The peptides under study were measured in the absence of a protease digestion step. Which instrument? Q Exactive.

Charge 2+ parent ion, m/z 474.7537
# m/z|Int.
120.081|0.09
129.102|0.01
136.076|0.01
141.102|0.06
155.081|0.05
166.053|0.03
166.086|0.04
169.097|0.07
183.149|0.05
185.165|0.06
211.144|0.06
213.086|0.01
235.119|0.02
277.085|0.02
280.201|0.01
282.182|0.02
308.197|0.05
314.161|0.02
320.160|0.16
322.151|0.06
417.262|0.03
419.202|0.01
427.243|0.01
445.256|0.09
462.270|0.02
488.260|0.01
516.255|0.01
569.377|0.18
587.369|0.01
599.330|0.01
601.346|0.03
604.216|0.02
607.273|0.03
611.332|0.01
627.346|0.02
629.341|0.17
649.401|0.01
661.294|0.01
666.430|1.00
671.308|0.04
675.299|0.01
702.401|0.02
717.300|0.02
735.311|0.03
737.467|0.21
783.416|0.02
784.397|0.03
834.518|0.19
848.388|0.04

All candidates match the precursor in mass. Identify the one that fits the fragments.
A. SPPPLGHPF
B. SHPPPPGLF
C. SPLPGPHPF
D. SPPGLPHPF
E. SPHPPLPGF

(E)
Totals of matched b and y ions: 2 for A, 6 for B, 2 for C, 2 for D and 8 for E.

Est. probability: 99%
Peak labels: imm(F) 120.08, y1 166.09, y3 320.16, b3 322.15, b4 419.20, a5 488.26, b5 516.26, a6 601.35, b6-H2O 611.33, y6 627.35, b6 629.34, b8 783.42